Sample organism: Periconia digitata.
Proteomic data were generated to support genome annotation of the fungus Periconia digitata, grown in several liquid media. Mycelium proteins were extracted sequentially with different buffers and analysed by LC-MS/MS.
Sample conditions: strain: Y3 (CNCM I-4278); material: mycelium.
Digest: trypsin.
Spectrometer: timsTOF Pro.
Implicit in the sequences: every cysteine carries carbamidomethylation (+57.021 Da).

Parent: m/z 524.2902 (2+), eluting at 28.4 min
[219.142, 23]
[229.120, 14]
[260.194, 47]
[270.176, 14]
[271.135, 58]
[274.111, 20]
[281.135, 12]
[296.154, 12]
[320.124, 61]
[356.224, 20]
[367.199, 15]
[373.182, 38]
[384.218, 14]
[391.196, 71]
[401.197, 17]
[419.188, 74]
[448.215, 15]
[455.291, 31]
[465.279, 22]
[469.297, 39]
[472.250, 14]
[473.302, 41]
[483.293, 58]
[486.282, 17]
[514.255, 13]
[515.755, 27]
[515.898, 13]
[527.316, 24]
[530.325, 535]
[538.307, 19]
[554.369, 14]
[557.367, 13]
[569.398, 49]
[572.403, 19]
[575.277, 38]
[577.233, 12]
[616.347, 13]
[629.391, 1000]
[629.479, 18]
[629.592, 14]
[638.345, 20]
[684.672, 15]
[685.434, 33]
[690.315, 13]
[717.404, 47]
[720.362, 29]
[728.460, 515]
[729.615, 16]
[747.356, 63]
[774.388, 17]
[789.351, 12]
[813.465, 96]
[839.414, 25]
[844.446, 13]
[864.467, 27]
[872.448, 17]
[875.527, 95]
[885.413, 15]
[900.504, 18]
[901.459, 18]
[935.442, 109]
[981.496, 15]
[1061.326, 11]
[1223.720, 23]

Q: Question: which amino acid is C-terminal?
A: Lysine, symbol K.

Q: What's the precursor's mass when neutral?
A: Multiplying (m/z − 1.00728) by 2 gives a neutral mass of 1046.566 Da.

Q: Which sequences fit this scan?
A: GDFVVGVNIK
Reliability: 99%
Alternatives: none found

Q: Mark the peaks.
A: 260.194: y2; 271.135: internal GVN; 320.124: b3; 356.224: y7-NH3^2+; 384.218: internal GVNI; 391.196: a4; 419.188: b4; 455.291: y4-H2O; 473.302: y4; 530.325: y5; 575.277: b6; 629.391: y6; 728.460: y7; 875.527: y8

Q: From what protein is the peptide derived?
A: J domain-containing protein (PDIGIT_LOCUS6413, A0A9W4UCF9), residues 341 to 350.

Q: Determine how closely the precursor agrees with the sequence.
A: Using the theoretical m/z of 524.2953, one obtains an error of -9.7 ppm.

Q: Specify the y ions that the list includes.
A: y2, y4, y5, y6, y7 and y8.

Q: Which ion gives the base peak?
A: The identity of the m/z 629.391 peak is y6: the last 6 residues (VGVNIK), charge 1+.